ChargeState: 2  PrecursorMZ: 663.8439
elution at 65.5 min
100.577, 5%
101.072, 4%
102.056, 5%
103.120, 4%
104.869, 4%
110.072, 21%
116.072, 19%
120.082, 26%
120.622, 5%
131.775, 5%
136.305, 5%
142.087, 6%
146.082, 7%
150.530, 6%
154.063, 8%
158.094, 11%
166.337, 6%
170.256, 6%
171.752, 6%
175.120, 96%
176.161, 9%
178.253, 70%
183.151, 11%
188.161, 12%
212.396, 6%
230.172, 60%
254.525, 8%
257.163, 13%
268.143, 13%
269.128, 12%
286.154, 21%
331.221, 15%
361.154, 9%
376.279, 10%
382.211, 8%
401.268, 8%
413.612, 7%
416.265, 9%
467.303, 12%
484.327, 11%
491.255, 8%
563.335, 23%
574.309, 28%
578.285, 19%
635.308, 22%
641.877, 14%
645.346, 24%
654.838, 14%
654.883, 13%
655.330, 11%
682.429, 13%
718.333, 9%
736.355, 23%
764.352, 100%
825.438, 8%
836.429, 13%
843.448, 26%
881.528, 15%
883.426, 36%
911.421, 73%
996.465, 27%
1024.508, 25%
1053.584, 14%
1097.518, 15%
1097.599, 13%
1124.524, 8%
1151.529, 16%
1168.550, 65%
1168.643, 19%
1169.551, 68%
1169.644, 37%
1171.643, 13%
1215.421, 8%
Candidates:
1. [TMT6plex]-TC[Carbamidomethyl]SGEFLQR: high
Mods: a TMT 6/10/11-plex tag on the N-terminus and carbamidomethylation on C2
Formula: C53[13C]4H92N15[15N]O18S
Error: +9.9 ppm
Explained intensity: 46%
Bonds covered: 8 of 8
From protein: 5-methylthioadenosine/S-adenosylhomocysteine deaminase (mtaD, B8FRL9)
Organism: Desulfitobacterium hafniense
Neutral mass: 1325.673 Da
Fragment ions: y1 175.120, y3 416.265, y4 563.335, y7 836.429, y8 996.465, b1 331.221, b2 491.255, b3 578.285, b4 635.308, b5 764.352, b6 911.421, b7 1024.508, y1-NH3 158.094, y2-NH3 286.154, a5 736.355, a6 883.426, precursor-H2O^2 654.838, precursor-NH3^2 655.330, immonium Q 101.072, immonium E 102.056, immonium F 120.082, cleaved tag 230.172

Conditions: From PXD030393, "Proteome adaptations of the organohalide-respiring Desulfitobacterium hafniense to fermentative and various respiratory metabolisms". organism=Desulfitobacterium hafniense DCB-2. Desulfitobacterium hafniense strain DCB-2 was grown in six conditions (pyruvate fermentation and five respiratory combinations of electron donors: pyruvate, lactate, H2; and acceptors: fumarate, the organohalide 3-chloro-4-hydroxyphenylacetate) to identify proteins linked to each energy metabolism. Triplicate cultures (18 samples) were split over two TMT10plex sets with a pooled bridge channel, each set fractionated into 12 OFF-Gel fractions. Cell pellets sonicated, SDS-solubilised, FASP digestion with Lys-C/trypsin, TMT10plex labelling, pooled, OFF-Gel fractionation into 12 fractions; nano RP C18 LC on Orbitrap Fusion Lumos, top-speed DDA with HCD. Experimental condition: strain: DCB-2; material: cells; extract: OFF-Gel peptide fraction; fraction: 08. The digestion used trypsin. Measured on Orbitrap Fusion Lumos (HCD).